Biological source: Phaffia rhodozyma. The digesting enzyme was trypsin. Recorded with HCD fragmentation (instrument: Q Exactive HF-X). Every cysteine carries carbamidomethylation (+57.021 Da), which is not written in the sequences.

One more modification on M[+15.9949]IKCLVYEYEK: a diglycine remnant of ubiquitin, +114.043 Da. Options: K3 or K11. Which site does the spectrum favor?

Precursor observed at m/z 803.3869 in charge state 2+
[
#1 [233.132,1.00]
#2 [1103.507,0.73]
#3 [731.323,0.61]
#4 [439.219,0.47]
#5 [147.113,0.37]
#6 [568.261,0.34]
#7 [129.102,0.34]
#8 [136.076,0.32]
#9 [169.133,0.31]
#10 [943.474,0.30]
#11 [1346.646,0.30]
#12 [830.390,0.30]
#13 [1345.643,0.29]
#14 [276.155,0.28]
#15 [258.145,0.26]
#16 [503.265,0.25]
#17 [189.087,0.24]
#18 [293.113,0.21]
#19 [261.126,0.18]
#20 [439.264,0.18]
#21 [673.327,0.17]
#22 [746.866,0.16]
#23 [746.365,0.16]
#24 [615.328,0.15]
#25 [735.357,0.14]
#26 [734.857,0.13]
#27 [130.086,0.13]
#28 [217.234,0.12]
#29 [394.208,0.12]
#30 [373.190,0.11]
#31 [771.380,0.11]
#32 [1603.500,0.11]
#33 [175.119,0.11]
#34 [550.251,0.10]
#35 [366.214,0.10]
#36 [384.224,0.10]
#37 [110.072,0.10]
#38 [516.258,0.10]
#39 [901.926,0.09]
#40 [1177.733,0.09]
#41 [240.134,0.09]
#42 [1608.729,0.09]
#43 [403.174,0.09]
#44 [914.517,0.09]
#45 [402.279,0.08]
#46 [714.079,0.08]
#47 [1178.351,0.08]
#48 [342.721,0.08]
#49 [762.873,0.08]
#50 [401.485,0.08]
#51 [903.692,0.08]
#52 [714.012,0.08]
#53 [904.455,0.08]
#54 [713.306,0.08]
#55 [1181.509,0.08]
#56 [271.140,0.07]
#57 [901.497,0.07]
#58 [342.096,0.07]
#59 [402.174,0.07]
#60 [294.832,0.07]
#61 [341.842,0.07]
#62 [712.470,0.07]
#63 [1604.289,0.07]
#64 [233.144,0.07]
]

K3, not K11, is consistent with y3 at 439.219, y5 at 731.323 and y8 at 1103.507. The peptide is M[+15.9949]IK[+114.0429]CLVYEYEK, with the modification on K3.

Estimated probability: 99%
Annotation:
| m/z | ion |
|---|---|
| 233.132 | a2 |
| 1103.507 | y8 |
| 731.323 | y5 |
| 439.219 | y3 |
| 147.113 | y1 |
| 568.261 | y4 |
| 129.102 | y1-H2O |
| 136.076 | imm. Y |
| 943.474 | y7 |
| 1346.646 | y9 isotope |
| 830.390 | y6 |
| 1345.643 | y9 |
| 276.155 | y2 |
| 258.145 | y2-H2O |
| 503.265 | b3 |
| 293.113 | internal-YE |
| 261.126 | b2 |
| 439.264 | b3-CH4SO |
| 673.327 | y9^2+ |
| 615.328 | internal-K[+114.0429]CLV |
| 130.086 | y1-NH3 |
| 373.190 | internal-CLV |
| 550.251 | y4-H2O |
| 516.258 | internal-IK[+114.0429]C |
| 403.174 | internal-K[+114.0429]C |
| 713.306 | y5-H2O |